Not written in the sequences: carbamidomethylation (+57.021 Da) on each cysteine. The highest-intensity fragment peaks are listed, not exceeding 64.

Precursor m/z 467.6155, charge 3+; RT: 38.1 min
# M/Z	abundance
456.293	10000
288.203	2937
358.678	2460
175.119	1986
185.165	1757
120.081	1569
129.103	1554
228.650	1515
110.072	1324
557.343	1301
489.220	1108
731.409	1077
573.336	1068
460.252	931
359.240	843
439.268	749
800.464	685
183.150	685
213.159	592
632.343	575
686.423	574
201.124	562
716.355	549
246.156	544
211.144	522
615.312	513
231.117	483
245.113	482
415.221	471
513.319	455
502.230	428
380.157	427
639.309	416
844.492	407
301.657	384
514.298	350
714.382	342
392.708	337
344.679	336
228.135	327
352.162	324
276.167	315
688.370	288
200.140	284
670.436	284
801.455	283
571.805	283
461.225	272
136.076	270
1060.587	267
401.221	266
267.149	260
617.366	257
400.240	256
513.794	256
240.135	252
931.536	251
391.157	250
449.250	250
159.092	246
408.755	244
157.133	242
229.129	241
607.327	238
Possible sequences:
1. VLKEFNLTPLAR	almost certain, 99%
Mods: none
Chemical formula: C65H109N17O17
Calculated mass: 1399.8187 Da
Explained intensity: 51%
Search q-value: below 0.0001
Observed mass: 1399.825 Da
Fragment annotation: imm. F 120.08; y1 175.12; int. PL-28 183.15; a2 185.17; int. NL-28 200.14; int. PL 211.14; b2 213.16; int. NL 228.14; y4^2+ 228.65; y2-17 229.13; y2 246.16; y3 359.24; y4-17 439.27; y4 456.29; y5 557.34; b5 617.37; b6-17 714.38; b6 731.41; b7 844.49; y8 931.54; y9 1060.59

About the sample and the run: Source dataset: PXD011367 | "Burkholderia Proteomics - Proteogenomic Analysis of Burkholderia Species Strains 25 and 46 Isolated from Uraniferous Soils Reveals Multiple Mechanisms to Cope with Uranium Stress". Sample: Burkholderia sp. H5.7(2011). The protein sample was treated with trypsin for digestion. The data come from Q Exactive.